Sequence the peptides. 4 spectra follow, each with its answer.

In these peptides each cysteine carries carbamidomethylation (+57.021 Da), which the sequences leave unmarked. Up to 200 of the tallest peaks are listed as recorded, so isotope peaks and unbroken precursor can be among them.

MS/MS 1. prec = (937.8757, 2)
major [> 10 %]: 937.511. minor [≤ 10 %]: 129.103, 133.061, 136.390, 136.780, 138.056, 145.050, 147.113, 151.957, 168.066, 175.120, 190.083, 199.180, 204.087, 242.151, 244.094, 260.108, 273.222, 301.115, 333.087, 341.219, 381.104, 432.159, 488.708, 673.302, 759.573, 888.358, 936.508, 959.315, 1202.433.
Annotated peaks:
133.061 y1
190.083 y2
242.151 b2
301.115 y3-H2O
333.087 int(CGD)
341.219 b3
432.159 int(VCGD)
673.302 b6
Putative peptide: LQVCGDPDGEENGANEGN - probable
Molecular formula: C72H111N23O34S | Error: -0.9 ppm

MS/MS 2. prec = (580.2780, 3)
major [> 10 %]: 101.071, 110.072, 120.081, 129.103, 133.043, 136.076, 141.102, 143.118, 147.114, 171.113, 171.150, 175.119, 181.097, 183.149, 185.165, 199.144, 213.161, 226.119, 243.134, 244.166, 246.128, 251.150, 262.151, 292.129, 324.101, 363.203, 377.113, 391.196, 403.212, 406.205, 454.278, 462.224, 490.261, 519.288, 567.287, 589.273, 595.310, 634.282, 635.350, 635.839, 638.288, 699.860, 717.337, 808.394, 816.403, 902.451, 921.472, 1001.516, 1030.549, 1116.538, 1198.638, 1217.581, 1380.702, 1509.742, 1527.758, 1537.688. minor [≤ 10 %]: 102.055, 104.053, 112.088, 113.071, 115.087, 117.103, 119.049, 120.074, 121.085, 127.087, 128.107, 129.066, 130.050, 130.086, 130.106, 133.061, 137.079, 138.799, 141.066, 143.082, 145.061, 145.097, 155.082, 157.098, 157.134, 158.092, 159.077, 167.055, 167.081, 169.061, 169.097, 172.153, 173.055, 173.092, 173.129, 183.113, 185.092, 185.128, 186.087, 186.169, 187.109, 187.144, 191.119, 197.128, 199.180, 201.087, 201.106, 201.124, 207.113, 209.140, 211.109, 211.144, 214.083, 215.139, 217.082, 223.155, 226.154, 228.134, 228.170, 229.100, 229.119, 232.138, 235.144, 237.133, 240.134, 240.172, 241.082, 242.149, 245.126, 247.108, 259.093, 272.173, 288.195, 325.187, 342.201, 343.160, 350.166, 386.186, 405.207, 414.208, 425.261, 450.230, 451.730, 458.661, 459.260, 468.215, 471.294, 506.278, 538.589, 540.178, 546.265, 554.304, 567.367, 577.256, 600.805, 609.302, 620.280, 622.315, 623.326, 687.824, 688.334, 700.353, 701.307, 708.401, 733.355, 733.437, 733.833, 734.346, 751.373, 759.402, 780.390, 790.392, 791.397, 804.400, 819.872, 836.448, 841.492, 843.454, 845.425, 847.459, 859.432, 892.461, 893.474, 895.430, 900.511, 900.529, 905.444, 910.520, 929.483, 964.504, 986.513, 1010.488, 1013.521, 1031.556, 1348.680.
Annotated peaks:
101.071 immonium Q
102.055 immonium E
110.072 immonium H
112.088 immonium R-NH3
133.043 immonium C(cam)
136.076 immonium Y
137.079 immonium Y isotope
158.092 y1-NH3
171.150 a2
172.153 a2 isotope
175.119 y1
199.144 b2
377.113 int(CTD)
414.208 y6-H2O++
425.261 y3
451.730 y7++
540.178 int(YCTD)
554.304 y4
609.302 y10++
845.425 y6
902.451 y7
1001.516 y8
1116.538 y9
1217.581 y10
Putative peptide: VVYCTDVGQYEHLR - secure
Molecular formula: C76H115N21O24S | Error: -1.3 ppm | Taxon: Trypanosoma brucei

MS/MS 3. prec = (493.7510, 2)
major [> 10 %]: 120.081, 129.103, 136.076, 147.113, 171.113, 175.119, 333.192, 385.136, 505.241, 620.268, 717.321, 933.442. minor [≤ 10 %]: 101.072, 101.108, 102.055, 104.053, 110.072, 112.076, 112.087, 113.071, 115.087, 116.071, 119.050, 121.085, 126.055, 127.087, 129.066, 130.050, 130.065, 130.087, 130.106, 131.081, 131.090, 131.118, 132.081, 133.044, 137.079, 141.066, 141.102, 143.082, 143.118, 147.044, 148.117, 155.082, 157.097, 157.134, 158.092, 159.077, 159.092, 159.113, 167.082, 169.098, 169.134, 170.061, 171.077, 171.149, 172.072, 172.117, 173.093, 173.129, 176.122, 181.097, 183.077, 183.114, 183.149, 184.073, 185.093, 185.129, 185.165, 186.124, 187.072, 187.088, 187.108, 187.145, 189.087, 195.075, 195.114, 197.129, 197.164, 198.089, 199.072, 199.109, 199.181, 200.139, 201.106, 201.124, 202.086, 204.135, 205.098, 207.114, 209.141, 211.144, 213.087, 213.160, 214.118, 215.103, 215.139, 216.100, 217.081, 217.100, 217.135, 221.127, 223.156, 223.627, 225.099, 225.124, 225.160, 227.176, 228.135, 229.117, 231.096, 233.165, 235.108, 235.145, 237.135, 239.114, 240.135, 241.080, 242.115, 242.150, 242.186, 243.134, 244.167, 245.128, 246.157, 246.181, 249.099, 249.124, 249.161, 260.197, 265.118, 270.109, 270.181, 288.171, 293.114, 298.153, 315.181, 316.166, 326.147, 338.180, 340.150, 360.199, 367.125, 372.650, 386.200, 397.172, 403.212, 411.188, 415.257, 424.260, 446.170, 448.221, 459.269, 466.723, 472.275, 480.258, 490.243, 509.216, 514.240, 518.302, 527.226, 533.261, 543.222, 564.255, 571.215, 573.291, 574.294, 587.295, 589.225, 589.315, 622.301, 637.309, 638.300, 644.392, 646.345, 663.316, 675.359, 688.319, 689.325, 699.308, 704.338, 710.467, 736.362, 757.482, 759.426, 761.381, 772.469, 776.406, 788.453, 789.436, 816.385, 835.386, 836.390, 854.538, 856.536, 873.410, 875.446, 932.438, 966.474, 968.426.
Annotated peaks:
101.108 immonium K
129.103 y1-H2O
130.087 y1-NH3
131.090 y1-NH3 isotope
143.118 a2
147.113 y1
148.117 y1 isotope
157.097 int(GV)
159.092 immonium W
169.134 int(VP-CO)
171.113 b2
172.117 b2 isotope
185.093 int(PD-CO)
197.129 int(VP)
213.087 int(PD)
242.186 a3
270.109 int(PDG)
270.181 b3
315.181 y2-H2O
316.166 y2-NH3
333.192 y2
385.136 int(PDGD)
448.221 y3
505.241 y4
571.215 int(PDGDW)
620.268 y5
699.308 y6-H2O
717.321 y6
816.385 y7
873.410 y8
Putative peptide: LGVPDGDWK - secure
Molecular formula: C45H67N11O14 | Error: +0.6 ppm | Taxon: Trypanosoma brucei

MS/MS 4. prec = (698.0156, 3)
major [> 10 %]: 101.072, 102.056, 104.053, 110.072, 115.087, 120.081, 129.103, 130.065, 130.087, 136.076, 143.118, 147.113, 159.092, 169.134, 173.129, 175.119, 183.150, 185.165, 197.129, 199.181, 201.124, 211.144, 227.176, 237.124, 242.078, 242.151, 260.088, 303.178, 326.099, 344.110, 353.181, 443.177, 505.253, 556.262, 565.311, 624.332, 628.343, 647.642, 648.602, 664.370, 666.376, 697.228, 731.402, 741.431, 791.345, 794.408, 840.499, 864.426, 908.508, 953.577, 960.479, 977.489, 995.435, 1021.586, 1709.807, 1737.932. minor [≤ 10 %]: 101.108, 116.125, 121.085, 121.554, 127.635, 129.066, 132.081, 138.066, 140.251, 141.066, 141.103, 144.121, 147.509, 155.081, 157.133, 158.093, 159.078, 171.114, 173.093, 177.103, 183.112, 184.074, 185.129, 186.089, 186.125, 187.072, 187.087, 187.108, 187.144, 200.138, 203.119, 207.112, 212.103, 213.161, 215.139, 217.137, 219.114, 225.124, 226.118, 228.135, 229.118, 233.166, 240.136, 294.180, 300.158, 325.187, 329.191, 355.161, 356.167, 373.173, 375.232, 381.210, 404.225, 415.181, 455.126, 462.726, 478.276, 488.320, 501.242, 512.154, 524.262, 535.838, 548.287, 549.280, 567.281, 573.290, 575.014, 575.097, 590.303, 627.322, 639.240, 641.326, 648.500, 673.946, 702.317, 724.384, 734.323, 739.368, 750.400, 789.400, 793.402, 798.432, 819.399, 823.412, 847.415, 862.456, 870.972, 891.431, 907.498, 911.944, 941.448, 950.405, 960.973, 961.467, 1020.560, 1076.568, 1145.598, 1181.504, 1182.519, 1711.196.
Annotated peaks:
101.072 immonium Q
120.081 immonium F
121.085 immonium F isotope
158.093 y1-NH3
159.092 immonium W
175.119 y1
199.181 a2
227.176 b2
505.253 y4
734.323 y6
791.345 y7
798.432 b8
995.435 y9
1181.504 y10
Putative peptide: ILLDGSQALWGFGNDVACR - probable
Molecular formula: C92H142N26O28S | Error: +2.0 ppm | Taxon: Trypanosoma brucei

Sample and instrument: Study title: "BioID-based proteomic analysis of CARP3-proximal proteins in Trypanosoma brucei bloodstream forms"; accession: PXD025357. Sample from Trypanosoma brucei. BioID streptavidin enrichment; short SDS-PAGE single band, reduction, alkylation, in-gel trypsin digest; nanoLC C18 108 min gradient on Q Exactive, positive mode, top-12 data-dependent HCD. The digesting enzyme was trypsin. These spectra were measured on Q Exactive. Fragments with a clear isotope pattern were recalculated as singly charged ions.